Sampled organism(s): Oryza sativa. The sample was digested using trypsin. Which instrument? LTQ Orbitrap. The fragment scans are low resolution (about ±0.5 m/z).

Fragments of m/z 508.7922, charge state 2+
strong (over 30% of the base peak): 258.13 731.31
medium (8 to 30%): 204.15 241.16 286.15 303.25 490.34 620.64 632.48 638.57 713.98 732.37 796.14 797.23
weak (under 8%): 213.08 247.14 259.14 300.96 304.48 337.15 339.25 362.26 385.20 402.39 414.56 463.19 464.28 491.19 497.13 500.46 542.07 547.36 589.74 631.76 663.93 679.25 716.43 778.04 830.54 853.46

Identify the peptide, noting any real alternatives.
WVVDTIVGK (99%)

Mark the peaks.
[(204.15, "y2+"), (258.13, "a2+"), (286.15, "b2+"), (303.25, "y3+"), (385.20, "b3+"), (632.48, "y6+"), (731.31, "y7+"), (732.37, "y7+ iso1"), (830.54, "y8+")]

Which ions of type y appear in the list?
y2, y3, y6, y7 and y8.

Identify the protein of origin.
Acetyl-CoA carboxylase 1 (ACC1, Q8S6N5), residues 1709 to 1717.

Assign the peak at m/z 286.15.
m/z 286.15, ion b2+, the first 2 residues (WV), charge 1+.

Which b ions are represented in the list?
b2 and b3.